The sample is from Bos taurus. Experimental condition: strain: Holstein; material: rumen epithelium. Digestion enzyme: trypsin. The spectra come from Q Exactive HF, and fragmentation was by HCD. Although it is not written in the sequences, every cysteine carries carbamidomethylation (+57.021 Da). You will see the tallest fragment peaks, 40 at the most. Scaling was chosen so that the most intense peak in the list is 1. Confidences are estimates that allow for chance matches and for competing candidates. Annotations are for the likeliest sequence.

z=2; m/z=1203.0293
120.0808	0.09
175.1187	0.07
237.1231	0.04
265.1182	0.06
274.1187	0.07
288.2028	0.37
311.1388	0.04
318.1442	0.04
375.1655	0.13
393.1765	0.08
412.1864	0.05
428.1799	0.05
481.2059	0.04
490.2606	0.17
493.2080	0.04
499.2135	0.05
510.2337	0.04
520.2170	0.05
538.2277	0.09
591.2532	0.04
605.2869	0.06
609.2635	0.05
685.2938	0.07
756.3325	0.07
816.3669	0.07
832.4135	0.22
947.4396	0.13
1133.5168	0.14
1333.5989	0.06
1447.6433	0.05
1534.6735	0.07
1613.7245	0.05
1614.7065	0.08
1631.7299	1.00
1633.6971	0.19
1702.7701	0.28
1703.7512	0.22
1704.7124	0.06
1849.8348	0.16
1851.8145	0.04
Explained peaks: y1 +R at 175.1187; y2 +I at 288.2028; y4 +SD at 490.2606; y5 +D at 605.2869; y7 +NL at 832.4135; y8 +D at 947.4396; y9 +W at 1133.5168; y11 +EA at 1333.5989; y12 +N at 1447.6433; y13 +S at 1534.6735; y14 +P at 1631.7299; y14++ at 816.3669; y15 +A at 1702.7701; y16 +F at 1849.8348; b4 at 393.1765; y14-H2O at 1613.7245; y14-NH3 at 1614.7065; b3-H2O at 274.1187; b4-H2O at 375.1655; b5-H2O at 538.2277; b6-H2O at 685.2938; b7-H2O at 756.3325; int TY-CO at 237.1231; int TY at 265.1182; int YF at 311.1388; int FTY at 412.1864; int PSNE at 428.1799; int PSNEA at 499.2135; immonium F at 120.0808
Potential peptides:
  GSFTYFAPSNEAWDNLDSDIR, very strong
Calculated monoisotopic mass: 2404.0608 Da; Intensity explained: 83%; Bond coverage: 14 of 20; Neutral mass: 2404.044 Da; Residues whose order the peaks leave open: G1-T4, E11-A12, N15-L16, S18-D19